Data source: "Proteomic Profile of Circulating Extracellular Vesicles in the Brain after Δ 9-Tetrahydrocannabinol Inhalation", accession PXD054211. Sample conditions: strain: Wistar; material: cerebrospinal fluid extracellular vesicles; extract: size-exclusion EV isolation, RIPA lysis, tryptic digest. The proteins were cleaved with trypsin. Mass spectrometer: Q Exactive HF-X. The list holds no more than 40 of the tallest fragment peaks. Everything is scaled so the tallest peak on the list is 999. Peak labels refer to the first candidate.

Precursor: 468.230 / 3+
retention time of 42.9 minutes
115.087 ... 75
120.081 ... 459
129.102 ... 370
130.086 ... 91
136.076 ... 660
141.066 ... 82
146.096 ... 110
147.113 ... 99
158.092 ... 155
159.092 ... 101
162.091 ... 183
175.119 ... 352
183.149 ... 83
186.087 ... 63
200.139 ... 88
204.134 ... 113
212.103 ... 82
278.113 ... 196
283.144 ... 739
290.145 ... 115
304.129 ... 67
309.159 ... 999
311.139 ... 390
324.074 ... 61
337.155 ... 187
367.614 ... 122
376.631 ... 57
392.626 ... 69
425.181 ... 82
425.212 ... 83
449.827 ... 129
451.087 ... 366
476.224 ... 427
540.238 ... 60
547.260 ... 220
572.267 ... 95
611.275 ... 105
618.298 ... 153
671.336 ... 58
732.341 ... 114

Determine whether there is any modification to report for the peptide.
None to report.

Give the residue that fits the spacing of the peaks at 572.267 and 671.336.
The peaks are 99.069 apart, matching valine (V) with residue mass 99.068.

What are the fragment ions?
y1 = 175.119; y2 = 290.145; y3 = 476.224; y4 = 547.260; y5 = 618.298; y6 = 732.341; b2 = 200.139; b5 = 572.267; b6 = 671.336; y1-17 = 158.092; b4-18 = 425.212; W immonium = 159.092

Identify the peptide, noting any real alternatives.
AKQDEVNAAWDR
ID confidence: 0.99
Runners-up: -

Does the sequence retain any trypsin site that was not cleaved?
Total missed: 1 (after K2).

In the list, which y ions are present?
y1, y2, y3, y4, y5 and y6.